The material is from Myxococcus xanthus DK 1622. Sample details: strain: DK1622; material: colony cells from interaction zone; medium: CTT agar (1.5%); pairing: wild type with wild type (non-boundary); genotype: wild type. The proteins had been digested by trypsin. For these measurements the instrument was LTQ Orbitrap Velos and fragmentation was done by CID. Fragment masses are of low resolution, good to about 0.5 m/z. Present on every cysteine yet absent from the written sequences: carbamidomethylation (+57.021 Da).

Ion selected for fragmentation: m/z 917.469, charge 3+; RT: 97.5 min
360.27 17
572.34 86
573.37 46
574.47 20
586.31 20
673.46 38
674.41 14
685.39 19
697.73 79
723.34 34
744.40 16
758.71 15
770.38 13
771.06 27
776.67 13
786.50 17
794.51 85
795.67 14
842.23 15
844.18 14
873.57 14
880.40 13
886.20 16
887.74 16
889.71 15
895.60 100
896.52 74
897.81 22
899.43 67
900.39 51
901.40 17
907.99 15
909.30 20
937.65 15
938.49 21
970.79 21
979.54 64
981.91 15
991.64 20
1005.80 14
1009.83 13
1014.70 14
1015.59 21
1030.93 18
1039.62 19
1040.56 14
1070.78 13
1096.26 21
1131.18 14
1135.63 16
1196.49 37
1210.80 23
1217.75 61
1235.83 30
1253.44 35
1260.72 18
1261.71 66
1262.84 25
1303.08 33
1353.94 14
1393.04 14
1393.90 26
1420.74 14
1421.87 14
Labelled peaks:
360.27 → y3 +NVK
586.31 → y5 +LL
673.46 → y6 +S
786.50 → y7 +L
887.74 → y8 +T
1217.75 → y11 +NDT
1014.70 → y20²⁺
1096.26 → y21²⁺ +Y
723.34 → b6
794.51 → b7 +A
1420.74 → b14
1039.62 → b20²⁺
1196.49 → b23²⁺ +SLL
1253.44 → b24²⁺ +N
1303.08 → b25²⁺ +V
1005.80 → y20-H2O²⁺
758.71 → y15²⁺ or b15-H2O²⁺
674.41 → y6 M+1
795.67 → b7 M+1
1421.87 → b14 M+1
Best match: MEADIYAPCALGGAINDTTLSLLNVK
ID confidence: good, 90%
Mods: only the fixed ones; Molecular formula: C119H196N30O40S2; From protein: Glu/Leu/Phe/Val dehydrogenase family protein (MXAN_1074, Q1DDD9); Residues: 227-252; Species: Myxococcus xanthus; Measured neutral mass: 2749.385 Da; Stretches of unproven order: M1-I5, P8-A14, N16-T18